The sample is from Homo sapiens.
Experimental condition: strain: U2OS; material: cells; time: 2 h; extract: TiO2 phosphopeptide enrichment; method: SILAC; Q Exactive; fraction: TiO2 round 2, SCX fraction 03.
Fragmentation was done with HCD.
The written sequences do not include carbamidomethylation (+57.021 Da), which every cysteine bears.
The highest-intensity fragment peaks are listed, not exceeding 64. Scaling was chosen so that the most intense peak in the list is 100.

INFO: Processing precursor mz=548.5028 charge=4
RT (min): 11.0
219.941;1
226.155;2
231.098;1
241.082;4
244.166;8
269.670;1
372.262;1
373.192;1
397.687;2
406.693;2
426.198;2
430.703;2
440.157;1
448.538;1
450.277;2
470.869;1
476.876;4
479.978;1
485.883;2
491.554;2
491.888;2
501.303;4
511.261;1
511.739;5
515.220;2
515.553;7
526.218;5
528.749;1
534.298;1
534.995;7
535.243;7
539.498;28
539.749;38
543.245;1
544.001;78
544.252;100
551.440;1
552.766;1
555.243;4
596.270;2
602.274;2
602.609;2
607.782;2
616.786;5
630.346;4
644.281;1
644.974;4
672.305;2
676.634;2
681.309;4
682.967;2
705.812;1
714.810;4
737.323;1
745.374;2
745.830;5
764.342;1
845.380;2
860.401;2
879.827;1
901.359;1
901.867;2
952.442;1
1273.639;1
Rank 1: EEKGEKEEEN[Deamidated]KDDEEKPK (0.99)
PTMs: deamidation on N10
Monoisotopic mass: 2189.9812 Da
Explained intensity: 64%
Bonds covered: 11 of 17
Protein: Putative heat shock protein HSP 90-beta 2 (HSP90AB2P, Q58FF8)
Location: 154-171
Protein's organism: Homo sapiens
Precursor neutral mass: 2189.982 Da
Order not shown by the fragments: G4-K6, E9-K11, P17-K18
Fragment ions: 244.166 = y2, 372.262 = y3, 501.303 = y4, 630.346 = y5, 745.374 = y6, 373.192 = y6(2+), 860.401 = y7, 430.703 = y7(2+), 616.786 = y10(2+), 681.309 = y11(2+), 745.830 = y12(2+), 602.274 = y15(3+), 644.974 = y16(3+), 226.155 = y2-H2O, 607.782 = y10-H2O(2+), 672.305 = y11-H2O(2+), 737.323 = y12-NH3(2+), 241.082 = b2-H2O, 426.198 = b4-H2O, 555.243 = b5-H2O, 406.693 = b7-H2O(2+), 714.810 = b12-H2O(2+), 901.359 = b15-H2O(2+), 901.867 = b15-NH3(2+), 231.098 = a2, 544.001 = precursor-H2O(4+), 544.252 = precursor-NH3(4+), 602.609 = y15(3+) M+1